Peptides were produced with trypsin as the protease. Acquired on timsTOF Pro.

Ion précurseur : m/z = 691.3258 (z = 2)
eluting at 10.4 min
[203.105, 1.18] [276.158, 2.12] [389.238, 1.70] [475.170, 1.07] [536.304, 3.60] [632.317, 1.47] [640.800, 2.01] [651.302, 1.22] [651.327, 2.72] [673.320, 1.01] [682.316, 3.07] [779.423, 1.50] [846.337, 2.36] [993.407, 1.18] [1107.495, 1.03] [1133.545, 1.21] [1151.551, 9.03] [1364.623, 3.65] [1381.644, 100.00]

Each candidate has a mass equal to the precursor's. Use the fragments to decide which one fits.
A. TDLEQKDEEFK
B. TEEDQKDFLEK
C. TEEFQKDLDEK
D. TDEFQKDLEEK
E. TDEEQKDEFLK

Answer: B

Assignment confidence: confident
Fragment matches: 1381.644 = prec+, 1151.551 = y(9)+, 536.304 = y(4)+, 682.316 = prec-H2O++, 651.327 = y(5)+, 846.337 = b(7)+, 276.158 = y(2)+, 640.800 = y(10)++, 389.238 = y(3)+, 779.423 = y(6)+, 1133.545 = y(9)-H2O+, 203.105 = a(2)+, 993.407 = b(8)+, 475.170 = b(4)+